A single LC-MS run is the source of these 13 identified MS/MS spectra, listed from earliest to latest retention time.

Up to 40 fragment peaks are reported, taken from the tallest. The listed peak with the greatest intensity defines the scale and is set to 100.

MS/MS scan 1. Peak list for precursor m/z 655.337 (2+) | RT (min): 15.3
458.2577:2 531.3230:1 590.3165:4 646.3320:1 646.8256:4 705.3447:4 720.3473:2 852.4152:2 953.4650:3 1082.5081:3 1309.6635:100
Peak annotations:
m/z 590.3165: y6
m/z 705.3447: y7 +D
m/z 852.4152: y8 +F
m/z 953.4650: y9 +T
m/z 1082.5081: y10 +E
m/z 458.2577: b4
m/z 720.3473: b6 +FD
m/z 646.3320: prec-H2O++
m/z 646.8256: prec-NH3++
m/z 1309.6635: prec
Shortlist:
- KVETFDGSISAR, 0.90
Molecular formula: C56H92N16O20

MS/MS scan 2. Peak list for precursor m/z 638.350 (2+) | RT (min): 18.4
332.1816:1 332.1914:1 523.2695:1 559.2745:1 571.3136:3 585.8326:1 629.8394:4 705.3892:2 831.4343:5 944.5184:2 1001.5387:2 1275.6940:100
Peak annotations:
m/z 332.1914: y3 +GQK
m/z 705.3892: y6 +PYI
m/z 571.3136: b5
m/z 831.4343: b7 +PY
m/z 944.5184: b8 +I
m/z 1001.5387: b9 +G
m/z 629.8394: prec-NH3++
m/z 1275.6940: prec
Shortlist:
- VRDLSPYIGQK, 0.90
Molecular formula: C57H94N16O17

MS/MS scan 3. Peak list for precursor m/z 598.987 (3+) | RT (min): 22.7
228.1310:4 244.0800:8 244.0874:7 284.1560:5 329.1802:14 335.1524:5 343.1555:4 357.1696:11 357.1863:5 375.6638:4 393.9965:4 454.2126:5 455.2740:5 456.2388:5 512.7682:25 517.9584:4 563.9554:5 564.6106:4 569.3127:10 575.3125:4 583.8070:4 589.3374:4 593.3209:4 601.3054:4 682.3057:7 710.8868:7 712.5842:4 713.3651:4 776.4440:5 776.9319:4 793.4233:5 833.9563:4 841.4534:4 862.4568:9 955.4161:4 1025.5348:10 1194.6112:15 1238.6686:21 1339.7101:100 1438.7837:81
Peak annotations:
m/z 512.7682: y9++
m/z 569.3127: y10++ +L
m/z 1238.6686: y11 +T
m/z 1339.7101: y12 +T
m/z 1438.7837: y13 +V
m/z 776.4440: y14++ +L
m/z 517.9584: y14+++
m/z 833.9563: y15++ +D
m/z 862.4568: y16++ +G
m/z 575.3125: y16+++
m/z 244.0874: b3 +AGD
m/z 357.1696: b4 +L
m/z 456.2388: b5 +V
m/z 710.8868: y13-H2O++
m/z 1194.6112: b12-H2O
m/z 329.1802: a4
m/z 593.3209: prec-NH3+++
Shortlist:
- AGDLVTTLPSKEEAHVK, 0.99
Molecular formula: C78H131N21O27

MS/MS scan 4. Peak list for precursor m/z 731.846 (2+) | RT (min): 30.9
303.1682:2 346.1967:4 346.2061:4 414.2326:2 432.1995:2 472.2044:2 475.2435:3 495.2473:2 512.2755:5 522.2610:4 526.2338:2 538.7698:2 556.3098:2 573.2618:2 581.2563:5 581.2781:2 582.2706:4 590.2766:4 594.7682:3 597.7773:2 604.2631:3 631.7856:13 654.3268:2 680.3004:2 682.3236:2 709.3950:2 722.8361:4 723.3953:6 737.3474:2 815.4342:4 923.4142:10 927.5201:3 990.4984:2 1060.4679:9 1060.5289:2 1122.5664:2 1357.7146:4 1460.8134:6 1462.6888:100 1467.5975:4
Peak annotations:
m/z 346.2061: y4
m/z 475.2435: y5 +E
m/z 590.2766: y6 +D
m/z 737.3474: y7 +F
m/z 923.4142: y8 +W
m/z 1060.4679: y9 +H
m/z 581.2781: y10++ +T
m/z 631.7856: y11++ +T
m/z 594.7682: b10++
m/z 573.2618: y6-NH3
m/z 522.2610: b5-H2O
m/z 722.8361: prec-H2O++
m/z 1462.6888: prec
m/z 526.2338: internal-TTHW
Shortlist:
- TVTTHWFDEAAGK, 0.99
Molecular formula: C66H95N17O21

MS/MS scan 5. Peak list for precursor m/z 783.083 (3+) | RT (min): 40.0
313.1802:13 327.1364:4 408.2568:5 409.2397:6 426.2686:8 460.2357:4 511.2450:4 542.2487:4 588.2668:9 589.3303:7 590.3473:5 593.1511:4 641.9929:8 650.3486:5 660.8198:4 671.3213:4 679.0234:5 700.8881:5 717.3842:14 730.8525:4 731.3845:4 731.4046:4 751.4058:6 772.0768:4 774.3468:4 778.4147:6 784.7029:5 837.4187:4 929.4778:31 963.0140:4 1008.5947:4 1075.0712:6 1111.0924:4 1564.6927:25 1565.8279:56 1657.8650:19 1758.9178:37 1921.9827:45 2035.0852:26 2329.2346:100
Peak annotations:
m/z 717.3842: y6
m/z 929.4778: y8 +PD
m/z 650.3486: y11++ +EKL
m/z 751.4058: y13++ +TT
m/z 1657.8650: y15 +GV
m/z 1758.9178: y16 +T
m/z 1921.9827: y17 +Y
m/z 2035.0852: y18 +I
m/z 679.0234: y18+++
m/z 426.2686: b4
m/z 589.3303: b5 +Y
m/z 408.2568: b4-H2O
m/z 409.2397: b4-NH3
m/z 700.8881: b13-H2O++
m/z 460.2357: internal-TTEK
Shortlist:
- QALIYTGVTTEKLPDGKEEVR, 0.90
Molecular formula: C103H171N27O35

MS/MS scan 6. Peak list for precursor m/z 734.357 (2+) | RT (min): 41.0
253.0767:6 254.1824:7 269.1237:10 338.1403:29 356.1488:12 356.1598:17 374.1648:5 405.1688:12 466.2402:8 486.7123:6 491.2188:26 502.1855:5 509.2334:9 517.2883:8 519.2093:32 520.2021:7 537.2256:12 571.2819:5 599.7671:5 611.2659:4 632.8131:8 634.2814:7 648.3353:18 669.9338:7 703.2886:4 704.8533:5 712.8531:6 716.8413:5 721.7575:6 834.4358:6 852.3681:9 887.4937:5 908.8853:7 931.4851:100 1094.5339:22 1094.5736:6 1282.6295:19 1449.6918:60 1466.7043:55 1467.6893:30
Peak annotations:
m/z 517.2883: y4
m/z 648.3353: y5 +M
m/z 834.4358: y7 +SV
m/z 931.4851: y8 +P
m/z 466.2402: y8++
m/z 1094.5339: y9 +Y
m/z 1282.6295: y11 +TS
m/z 374.1648: b4
m/z 537.2256: b5 +Y
m/z 634.2814: b6 +P
m/z 632.8131: y11-H2O++
m/z 269.1237: b3-H2O
m/z 356.1598: b4-H2O
m/z 519.2093: b5-H2O
m/z 520.2021: b5-NH3
m/z 509.2334: a5
Shortlist:
- NATSYPSVMEQLK, 0.99
Molecular formula: C63H102N16O22S

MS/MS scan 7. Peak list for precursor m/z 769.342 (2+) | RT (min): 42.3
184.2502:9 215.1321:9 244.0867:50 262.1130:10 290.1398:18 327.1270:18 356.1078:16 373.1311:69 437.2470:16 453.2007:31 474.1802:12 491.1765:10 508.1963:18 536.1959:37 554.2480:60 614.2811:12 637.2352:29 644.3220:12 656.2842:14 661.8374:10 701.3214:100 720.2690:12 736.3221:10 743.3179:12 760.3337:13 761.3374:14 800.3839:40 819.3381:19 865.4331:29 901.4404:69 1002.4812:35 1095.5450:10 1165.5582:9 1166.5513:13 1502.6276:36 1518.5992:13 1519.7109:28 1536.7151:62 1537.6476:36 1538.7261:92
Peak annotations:
m/z 290.1398: y2 +DR
m/z 453.2007: y3 +Y
m/z 554.2480: y4 +T
m/z 701.3214: y5 +F
m/z 800.3839: y6 +V
m/z 901.4404: y7 +T
m/z 1002.4812: y8 +T
m/z 1165.5582: y9 +Y
m/z 244.0867: b2 +NE
m/z 373.1311: b3 +E
m/z 536.1959: b4 +Y
m/z 637.2352: b5 +T
m/z 356.1078: b3-NH3
m/z 720.2690: b6-H2O
m/z 819.3381: b7-H2O
m/z 508.1963: a4
m/z 760.3337: prec-H2O++
m/z 1166.5513: y9 13C
Shortlist:
- NEEYTTVFTYDR, 0.99
Molecular formula: C68H96N16O25

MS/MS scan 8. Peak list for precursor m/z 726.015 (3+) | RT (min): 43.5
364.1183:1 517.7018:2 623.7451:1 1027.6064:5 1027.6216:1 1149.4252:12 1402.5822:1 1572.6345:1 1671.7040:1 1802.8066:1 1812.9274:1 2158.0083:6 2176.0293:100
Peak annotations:
m/z 1027.6216: y10
m/z 1812.9274: y17
m/z 364.1183: b3 +[Gln->pyro-Glu]-QDH
m/z 517.7018: b9++
m/z 1149.4252: b10 +D
m/z 623.7451: b11++ +P
m/z 1402.5822: b13 +GV
m/z 1802.8066: b17
m/z 1572.6345: b15-H2O
m/z 1671.7040: b16-H2O
m/z 2176.0293: prec
Shortlist:
- [Gln->pyro-Glu]-QDHNGFSHQDPGVTSVLLNK, 0.90
Molecular formula: C94H142N28O32

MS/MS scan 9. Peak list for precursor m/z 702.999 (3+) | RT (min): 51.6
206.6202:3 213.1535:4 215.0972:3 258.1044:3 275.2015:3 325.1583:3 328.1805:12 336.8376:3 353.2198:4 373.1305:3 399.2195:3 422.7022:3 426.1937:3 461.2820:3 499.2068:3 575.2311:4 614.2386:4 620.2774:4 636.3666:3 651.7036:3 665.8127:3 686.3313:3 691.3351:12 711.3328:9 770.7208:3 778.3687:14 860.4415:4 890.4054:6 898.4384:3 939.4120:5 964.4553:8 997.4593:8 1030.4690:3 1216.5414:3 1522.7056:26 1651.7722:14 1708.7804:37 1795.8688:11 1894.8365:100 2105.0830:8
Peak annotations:
m/z 275.2015: y2 +KK
m/z 461.2820: y3 +W
m/z 691.3351: y5 +DD
m/z 778.3687: y6 +S
m/z 964.4553: y7 +W
m/z 711.3328: y12++
m/z 1522.7056: y13 +T
m/z 1651.7722: y14 +E
m/z 1708.7804: y15 +G
m/z 890.4054: y16++ +A
m/z 1894.8365: y17 +D
m/z 997.4593: y18++ +V
m/z 328.1805: b3 +LVD
m/z 399.2195: b4 +A
m/z 686.3313: b7 +GET
m/z 1030.4690: b11
m/z 939.4120: y17-NH3++
m/z 258.1044: internal-AGE
m/z 373.1305: internal-DAGE
Shortlist:
- LVDAGETGTADLWSDDWKK, 0.99
Molecular formula: C93H139N23O33

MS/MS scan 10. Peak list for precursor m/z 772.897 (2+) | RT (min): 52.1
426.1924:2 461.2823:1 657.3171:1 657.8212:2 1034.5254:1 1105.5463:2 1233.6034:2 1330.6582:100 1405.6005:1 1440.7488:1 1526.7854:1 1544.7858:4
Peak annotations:
m/z 1034.5254: y9
m/z 1105.5463: y10 +A
m/z 1233.6034: y11 +Q
m/z 1330.6582: y12 +P
m/z 657.3171: y12-NH3++
m/z 657.8212: y12-NH3++ 13C
Shortlist:
- TIPQAEC[Carbamidomethyl]LTAALEK, 0.90
Molecular formula: C66H113N17O23S

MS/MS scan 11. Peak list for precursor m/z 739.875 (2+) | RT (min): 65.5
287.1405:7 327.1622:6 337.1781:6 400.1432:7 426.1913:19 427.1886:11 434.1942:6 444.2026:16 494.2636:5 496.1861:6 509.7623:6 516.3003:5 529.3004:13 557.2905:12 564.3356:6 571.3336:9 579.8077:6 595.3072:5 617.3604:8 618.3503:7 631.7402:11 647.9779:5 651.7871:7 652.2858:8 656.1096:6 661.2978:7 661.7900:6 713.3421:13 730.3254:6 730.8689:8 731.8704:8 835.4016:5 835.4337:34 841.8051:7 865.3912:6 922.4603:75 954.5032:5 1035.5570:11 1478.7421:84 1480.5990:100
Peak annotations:
m/z 617.3604: y5
m/z 835.4337: y7 +SM
m/z 922.4603: y8 +S
m/z 1035.5570: y9 +L
m/z 444.2026: b5
m/z 557.2905: b6 +L
m/z 509.7623: y9-NH3++
m/z 426.1913: b5-H2O
m/z 713.3421: b8-H2O
m/z 529.3004: a6
m/z 730.8689: prec-H2O++
m/z 1478.7421: prec
Shortlist:
- LGDGTLSSMTDILR, 0.90
Molecular formula: C61H107N17O23S

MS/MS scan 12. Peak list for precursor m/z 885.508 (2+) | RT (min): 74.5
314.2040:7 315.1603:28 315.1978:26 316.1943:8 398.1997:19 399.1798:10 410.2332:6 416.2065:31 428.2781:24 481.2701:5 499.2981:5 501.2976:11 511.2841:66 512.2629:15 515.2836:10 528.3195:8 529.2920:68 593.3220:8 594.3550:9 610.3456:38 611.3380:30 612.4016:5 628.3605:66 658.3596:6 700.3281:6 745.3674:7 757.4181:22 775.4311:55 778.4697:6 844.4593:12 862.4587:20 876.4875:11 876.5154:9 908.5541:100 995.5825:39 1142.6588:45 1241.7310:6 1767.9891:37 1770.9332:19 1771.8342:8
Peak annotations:
m/z 315.1978: y3 +PAK
m/z 428.2781: y4 +L
m/z 612.4016: y6 +AI
m/z 908.5541: y9 +PAQ
m/z 995.5825: y10 +S
m/z 1142.6588: y11 +F
m/z 1241.7310: y12 +V
m/z 315.1603: b3 +TNV
m/z 416.2065: b4 +T
m/z 529.2920: b5 +L
m/z 628.3605: b6 +V
m/z 775.4311: b7 +F
m/z 862.4587: b8 +S
m/z 398.1997: b4-H2O
m/z 399.1798: b4-NH3
m/z 511.2841: b5-H2O
m/z 512.2629: b5-NH3
m/z 610.3456: b6-H2O
m/z 611.3380: b6-NH3
m/z 757.4181: b7-H2O
m/z 844.4593: b8-H2O
m/z 501.2976: a5
m/z 876.5154: prec-H2O++
m/z 314.2040: internal-VTL
m/z 481.2701: internal-PAQAI
m/z 594.3550: internal-PAQAIL
Shortlist:
- TNVTLVFSPAQAILPAK, 0.99
Molecular formula: C82H136N20O23

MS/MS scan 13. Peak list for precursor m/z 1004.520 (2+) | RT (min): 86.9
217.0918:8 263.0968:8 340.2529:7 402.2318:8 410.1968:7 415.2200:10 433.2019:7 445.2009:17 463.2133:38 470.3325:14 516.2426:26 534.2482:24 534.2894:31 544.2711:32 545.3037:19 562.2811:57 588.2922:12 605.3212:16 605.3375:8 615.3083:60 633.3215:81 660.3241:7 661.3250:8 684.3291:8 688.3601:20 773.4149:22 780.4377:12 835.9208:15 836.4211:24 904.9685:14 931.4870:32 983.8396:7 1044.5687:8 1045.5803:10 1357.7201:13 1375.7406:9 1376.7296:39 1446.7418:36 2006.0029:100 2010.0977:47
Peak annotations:
m/z 545.3037: y5
m/z 660.3241: y6 +D
m/z 773.4149: y7 +L
m/z 931.4870: y9 +SA
m/z 1044.5687: y10 +L
m/z 1375.7406: y13 +PAY
m/z 688.3601: y13++
m/z 1446.7418: y14 +A
m/z 463.2133: b4
m/z 562.2811: b5 +V
m/z 633.3215: b6 +A
m/z 1357.7201: y13-H2O
m/z 445.2009: b4-H2O
m/z 544.2711: b5-H2O
m/z 615.3083: b6-H2O
m/z 534.2894: a5
m/z 1045.5803: y10 13C
Shortlist:
- TVFDVAPAYLSALDGAELR, 0.90
Molecular formula: C91H142N22O29

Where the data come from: Digestion: trypsin.